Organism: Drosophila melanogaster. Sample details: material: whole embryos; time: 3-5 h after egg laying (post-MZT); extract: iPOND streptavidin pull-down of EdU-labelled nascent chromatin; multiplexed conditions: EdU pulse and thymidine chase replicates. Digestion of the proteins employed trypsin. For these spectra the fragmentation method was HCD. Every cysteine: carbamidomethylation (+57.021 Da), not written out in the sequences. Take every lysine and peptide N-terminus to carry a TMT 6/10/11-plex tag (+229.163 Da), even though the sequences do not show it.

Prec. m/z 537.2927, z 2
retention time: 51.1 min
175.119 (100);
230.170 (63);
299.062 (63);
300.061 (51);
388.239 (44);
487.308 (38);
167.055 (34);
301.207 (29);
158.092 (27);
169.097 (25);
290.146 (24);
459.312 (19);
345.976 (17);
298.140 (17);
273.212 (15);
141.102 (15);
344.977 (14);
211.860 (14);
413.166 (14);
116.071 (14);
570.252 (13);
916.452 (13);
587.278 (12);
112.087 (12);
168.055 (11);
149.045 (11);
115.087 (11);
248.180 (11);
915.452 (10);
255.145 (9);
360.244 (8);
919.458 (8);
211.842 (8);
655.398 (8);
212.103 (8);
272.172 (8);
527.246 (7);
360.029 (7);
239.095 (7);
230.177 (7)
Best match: AVESPADR - 0.90
Mods: only the fixed ones
Chemical formula: C42[13C]4H77N12[15N]O16
Theoretical neutral mass: 1072.5716 Da
Matched intensity: 33%
Backbone bonds with an ion: 3 of 7
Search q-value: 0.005
Observed mass: 1072.571 Da
Order taken from the database: V2-A6
Fragment ions: y1 = 175.119 | y2 = 290.146 | b1 = 301.207 | y1-NH3 = 158.092 | a1 = 273.212 | imm R-NH3 = 112.087 | intact tag = 230.170